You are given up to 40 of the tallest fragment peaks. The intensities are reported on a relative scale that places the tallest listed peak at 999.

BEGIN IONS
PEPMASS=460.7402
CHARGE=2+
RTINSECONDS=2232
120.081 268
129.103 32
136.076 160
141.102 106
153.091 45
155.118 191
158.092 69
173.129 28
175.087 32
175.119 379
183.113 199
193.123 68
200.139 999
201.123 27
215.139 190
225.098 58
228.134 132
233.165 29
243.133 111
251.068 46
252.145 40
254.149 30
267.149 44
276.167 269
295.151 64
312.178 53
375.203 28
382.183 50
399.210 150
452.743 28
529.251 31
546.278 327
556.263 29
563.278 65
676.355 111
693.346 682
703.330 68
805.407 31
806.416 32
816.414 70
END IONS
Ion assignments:
200.139 → a2
693.346 → y5
175.119 → y1
546.278 → y4
120.081 → imm F
399.210 → y3
228.134 → b2
158.092 → y1-NH3
295.151 → y2-NH3
225.098 → internal-SH
312.178 → y2
382.183 → y3-NH3
529.251 → y4-NH3
375.203 → b3
Match: NIFFSHR
Assignment confidence: secure
Formula: C43H61N13O10
Theoretical neutral mass: 919.4664 Da
Precursor error: -0.6 ppm
Share of listed intensity explained: 61%
Backbone bonds with an ion: 5 of 6
Protein: Tryptophan--tRNA ligase, cytoplasmic (PTSG_04448, F2U8L2)
Organism: Salpingoeca rosetta
Precursor neutral mass: 919.466 Da
Residues whose order the peaks leave open: N1-I2

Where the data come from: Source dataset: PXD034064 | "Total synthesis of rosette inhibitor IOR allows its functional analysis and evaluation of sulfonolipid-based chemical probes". enzyme=trypsin.